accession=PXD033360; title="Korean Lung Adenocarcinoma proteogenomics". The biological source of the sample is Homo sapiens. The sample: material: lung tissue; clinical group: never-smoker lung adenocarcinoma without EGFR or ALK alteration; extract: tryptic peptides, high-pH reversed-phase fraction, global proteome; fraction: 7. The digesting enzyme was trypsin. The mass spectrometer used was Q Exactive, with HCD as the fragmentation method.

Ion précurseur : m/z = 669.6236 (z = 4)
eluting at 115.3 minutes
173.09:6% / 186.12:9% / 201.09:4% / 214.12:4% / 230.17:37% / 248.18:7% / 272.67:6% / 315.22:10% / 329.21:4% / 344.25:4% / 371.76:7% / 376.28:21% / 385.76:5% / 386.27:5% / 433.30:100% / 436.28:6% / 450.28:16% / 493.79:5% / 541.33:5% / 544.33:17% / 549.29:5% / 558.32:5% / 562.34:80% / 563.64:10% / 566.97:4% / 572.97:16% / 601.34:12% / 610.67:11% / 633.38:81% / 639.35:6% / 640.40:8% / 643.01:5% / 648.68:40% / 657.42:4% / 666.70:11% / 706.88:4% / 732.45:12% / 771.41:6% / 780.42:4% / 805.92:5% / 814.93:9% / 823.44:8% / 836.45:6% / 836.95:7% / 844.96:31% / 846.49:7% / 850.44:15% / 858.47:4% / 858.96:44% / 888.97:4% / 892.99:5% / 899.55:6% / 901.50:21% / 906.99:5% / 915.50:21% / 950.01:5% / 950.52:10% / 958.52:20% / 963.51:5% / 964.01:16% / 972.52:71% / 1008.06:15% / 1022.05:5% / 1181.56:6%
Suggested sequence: [TMT6plex]-RATVLESEGTRESAINVAEGK[TMT6plex]
Posterior probability: 99%
PTMs: a TMT 6/10/11-plex tag on the N-terminus and a TMT 6/10/11-plex tag on K21; Molecular formula: C107[13C]8H197N31[15N]2O39; Calculated mass: 2674.4656 Da; Mass error: -0.1 ppm; Matched intensity: 78%; Backbone bonds with an ion: 14 of 20; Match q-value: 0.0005; Organism: Homo sapiens; Residues whose order the peaks leave open: A2-V4, G9-S13
Labelled peaks: y1+ at 376.28 | y2+ at 433.30 | y3+ at 562.34 | y4+ at 633.38 | y5+ at 732.45 | y6+ at 846.49 | y15++ at 888.97 | b1+ at 386.27 | b4+ at 657.42 | b4++ at 329.21 | b5++ at 385.76 | b6+ at 899.55 | b6++ at 450.28 | b7++ at 493.79 | b8++ at 558.32 | b13++ at 823.44 | b13+++ at 549.29 | b14++ at 858.96 | b14+++ at 572.97 | b15++ at 915.50 | b15+++ at 610.67 | b16++ at 972.52 | b16+++ at 648.68 | b17++ at 1022.05 | y3-H2O+ at 544.33 | y3-H2O++ at 272.67 | y14-H2O++ at 836.45 | b3-NH3+ at 541.33 | b4-NH3+ at 640.40 | b11-NH3++ at 706.88 | b12-NH3++ at 771.41 | b13-NH3++ at 814.93 | b14-NH3++ at 850.44 | b15-NH3++ at 906.99 | b16-H2O++ at 963.51 | b16-NH3++ at 964.01 | int AT at 173.09 | int NV-CO at 186.12 | int AE at 201.09 | int NV at 214.12 | cleaved tag at 230.17 | y14-H2O++ M+1 at 836.95